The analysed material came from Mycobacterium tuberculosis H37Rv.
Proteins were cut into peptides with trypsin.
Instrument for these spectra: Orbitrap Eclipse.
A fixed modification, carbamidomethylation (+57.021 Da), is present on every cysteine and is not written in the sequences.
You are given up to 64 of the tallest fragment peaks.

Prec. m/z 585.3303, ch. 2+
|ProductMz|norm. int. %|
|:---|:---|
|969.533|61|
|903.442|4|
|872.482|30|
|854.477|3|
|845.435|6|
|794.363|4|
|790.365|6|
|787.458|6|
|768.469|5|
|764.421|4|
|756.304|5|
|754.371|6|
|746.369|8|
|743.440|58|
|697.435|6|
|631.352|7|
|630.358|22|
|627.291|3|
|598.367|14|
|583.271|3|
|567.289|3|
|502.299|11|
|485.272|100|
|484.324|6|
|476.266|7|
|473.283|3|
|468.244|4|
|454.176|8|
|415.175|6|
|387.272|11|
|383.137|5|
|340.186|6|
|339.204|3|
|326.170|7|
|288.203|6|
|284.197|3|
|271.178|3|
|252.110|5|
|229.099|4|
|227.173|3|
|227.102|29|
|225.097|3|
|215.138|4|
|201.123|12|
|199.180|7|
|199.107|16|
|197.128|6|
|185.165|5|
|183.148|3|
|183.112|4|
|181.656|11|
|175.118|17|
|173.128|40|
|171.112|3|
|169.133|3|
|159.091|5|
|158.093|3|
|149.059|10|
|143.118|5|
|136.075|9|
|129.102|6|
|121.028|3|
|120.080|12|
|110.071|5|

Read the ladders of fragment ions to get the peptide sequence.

In neutral form, the 2+ precursor at m/z 585.3303 has a mass of 1168.646 Da.

y series read C-terminus first; origin at water plus a proton (19.018):
y1 175.118: +156.100 = R
y2 288.203: +113.085 = L/I
y3 387.272: +99.069 = V
y4 502.299: +115.027 = D
y5 630.358: +128.059 = Q
y6 743.440: +113.082 = L/I
y7 872.482: +129.042 = E
y8 969.533: +97.051 = P
From the final y ion to the full peptide (MH+): 200.12 = a gap consistent with L/I + S, or T + V

Reading, N- to C-terminus: <200.12>PELQDVLR (unresolved stretches are given as masses). L stands for leucine or isoleucine, which have the same mass.

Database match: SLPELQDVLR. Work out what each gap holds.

SL accounts for the 200.12 gap (calc. 200.116).
Peptide mass: 1168.645 Da (calculated).

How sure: high, 99%
Peak labels: 158.09 (y1-NH3), 173.13 (a2), 175.12 (y1), 183.11 (b2-H2O), 199.11 (int(PE-CO)), 201.12 (b2), 227.10 (int(PE)), 271.18 (y2-NH3), 288.20 (y2), 340.19 (int(LPE)), 387.27 (y3), 468.24 (int(PELQ)), 476.27 (y8-H2O^2), 485.27 (y8^2), 502.30 (y4), 583.27 (int(PELQD)), 630.36 (y5), 743.44 (y6), 854.48 (y7-H2O), 872.48 (y7), 969.53 (y8)